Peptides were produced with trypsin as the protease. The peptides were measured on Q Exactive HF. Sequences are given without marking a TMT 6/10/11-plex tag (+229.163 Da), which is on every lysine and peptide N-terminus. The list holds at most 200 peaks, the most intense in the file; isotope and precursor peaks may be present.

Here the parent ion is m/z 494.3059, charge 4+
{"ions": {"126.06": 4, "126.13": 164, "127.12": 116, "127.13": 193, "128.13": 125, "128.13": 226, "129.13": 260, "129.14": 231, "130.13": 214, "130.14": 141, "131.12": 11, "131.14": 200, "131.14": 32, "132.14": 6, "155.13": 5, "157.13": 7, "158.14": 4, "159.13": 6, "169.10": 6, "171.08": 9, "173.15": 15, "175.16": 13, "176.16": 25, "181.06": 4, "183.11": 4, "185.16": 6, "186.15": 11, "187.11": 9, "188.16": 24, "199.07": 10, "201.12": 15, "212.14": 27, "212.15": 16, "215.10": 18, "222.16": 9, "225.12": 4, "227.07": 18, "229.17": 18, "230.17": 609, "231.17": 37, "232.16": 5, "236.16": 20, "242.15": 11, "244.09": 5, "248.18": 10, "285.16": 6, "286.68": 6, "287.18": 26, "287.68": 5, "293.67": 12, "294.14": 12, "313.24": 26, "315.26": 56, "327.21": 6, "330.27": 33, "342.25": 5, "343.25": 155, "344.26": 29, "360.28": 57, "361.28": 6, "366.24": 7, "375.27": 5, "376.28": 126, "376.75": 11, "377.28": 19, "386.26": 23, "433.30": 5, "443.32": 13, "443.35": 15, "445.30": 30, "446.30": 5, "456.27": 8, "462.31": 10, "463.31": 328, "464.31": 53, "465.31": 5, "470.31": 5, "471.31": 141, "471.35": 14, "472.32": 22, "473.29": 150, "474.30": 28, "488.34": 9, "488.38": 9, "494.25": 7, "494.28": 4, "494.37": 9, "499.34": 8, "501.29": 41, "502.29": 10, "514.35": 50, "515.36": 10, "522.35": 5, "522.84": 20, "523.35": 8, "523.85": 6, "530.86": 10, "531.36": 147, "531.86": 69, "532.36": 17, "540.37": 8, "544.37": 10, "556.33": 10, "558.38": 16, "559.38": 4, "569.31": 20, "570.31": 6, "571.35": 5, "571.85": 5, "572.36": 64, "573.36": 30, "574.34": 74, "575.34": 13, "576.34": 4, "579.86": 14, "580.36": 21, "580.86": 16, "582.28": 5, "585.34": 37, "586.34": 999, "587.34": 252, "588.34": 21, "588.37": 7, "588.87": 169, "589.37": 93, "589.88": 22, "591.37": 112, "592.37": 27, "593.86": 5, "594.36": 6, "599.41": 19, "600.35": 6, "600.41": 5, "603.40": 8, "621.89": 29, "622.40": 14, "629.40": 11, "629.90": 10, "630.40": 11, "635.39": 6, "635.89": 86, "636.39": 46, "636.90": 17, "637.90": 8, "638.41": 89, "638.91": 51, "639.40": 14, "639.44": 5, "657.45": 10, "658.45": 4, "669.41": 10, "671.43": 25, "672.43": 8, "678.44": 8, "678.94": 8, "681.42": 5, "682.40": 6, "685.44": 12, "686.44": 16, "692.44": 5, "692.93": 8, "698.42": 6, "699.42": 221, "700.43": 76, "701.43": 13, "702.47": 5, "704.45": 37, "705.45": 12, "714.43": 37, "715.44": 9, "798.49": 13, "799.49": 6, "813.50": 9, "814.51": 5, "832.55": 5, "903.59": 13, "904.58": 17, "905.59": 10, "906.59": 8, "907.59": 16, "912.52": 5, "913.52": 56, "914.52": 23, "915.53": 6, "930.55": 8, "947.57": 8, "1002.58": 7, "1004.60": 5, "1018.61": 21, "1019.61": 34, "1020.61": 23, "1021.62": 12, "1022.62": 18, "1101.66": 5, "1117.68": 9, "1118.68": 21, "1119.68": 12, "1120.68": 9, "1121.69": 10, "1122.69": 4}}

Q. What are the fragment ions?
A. y1+ 376.28; y2+ 463.31; y2++ 232.16; y3+ 591.37; y4+ 704.45; y5++ 531.36; y6++ 588.87; y7++ 638.41; b1+ 343.25; b2+ 471.31; b3+ 586.34; b4+ 699.42; b5+ 798.49; b6+ 913.52; b7++ 635.89; b8++ 692.44; y2-H2O+ 445.30; y3-H2O+ 573.36; y3-NH3+ 574.34; y3-H2O++ 287.18; y4-H2O+ 686.44; y5-H2O++ 522.35; y5-NH3++ 522.84; y6-H2O++ 579.86; y6-NH3++ 580.36; y7-H2O++ 629.40; b3-NH3+ 569.31; b4-H2O+ 681.42; b4-NH3+ 682.40; a1+ 315.26; a2+ 443.32; a4+ 671.43; int(VD-CO) 187.11; int(VD) 215.10; int(LQ) 242.15; int(QD) 244.09; int(KL-CO) 443.35; int(KL) 471.35; int(DK) 473.29; int(VDK) 572.36; int(KLQ) 599.41; int(LVDK) 685.44; int(DKLQ) 714.43; intact tag 230.17; reporter ion 126.13; reporter ion 127.12; reporter ion 127.13; reporter ion 128.13; reporter ion 128.13; reporter ion 129.13; reporter ion 129.14; reporter ion 130.13; reporter ion 130.14; reporter ion 131.14; reporter ion 131.14; reporter ion isotope 132.14; intact tag isotope 231.17; y3-H2O++ isotope 287.68; b1+ isotope 344.26; y1+ isotope 377.28; y2-H2O+ isotope 446.30; y2+ isotope 464.31; y2+ 2nd isotope 465.31; b2+ isotope 472.32; int(DK) isotope 474.30; y5-NH3++ isotope 523.35; y5-NH3++ 2nd isotope 523.85; y5++ isotope 531.86; y5++ 2nd isotope 532.36; b3-NH3+ isotope 570.31; y3-NH3+ isotope 575.34; y3-NH3+ 2nd isotope 576.34; y6-NH3++ isotope 580.86; b3+ isotope 587.34; b3+ 2nd isotope 588.34; y6++ isotope 589.37; y6++ 2nd isotope 589.88; y3+ isotope 592.37; int(KLQ) isotope 600.41; y7-H2O++ isotope 629.90; y7-H2O++ 2nd isotope 630.40; b7++ isotope 636.39; b7++ 2nd isotope 636.90; y7++ isotope 638.91; y7++ 2nd isotope 639.40; a4+ isotope 672.43; b4+ isotope 700.43; b4+ 2nd isotope 701.43; y4+ isotope 705.45; int(DKLQ) isotope 715.44; b5+ isotope 799.49; b6+ isotope 914.52; b6+ 2nd isotope 915.53

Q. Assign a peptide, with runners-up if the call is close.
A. LQDLVDKLQSK, probability 99%

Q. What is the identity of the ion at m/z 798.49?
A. The peak at m/z 798.49 is assigned to b5+, which represents the first 5 residues (LQDLV), charge 1+.

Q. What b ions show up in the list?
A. b1, b2, b3, b4, b5, b6, b7 and b8.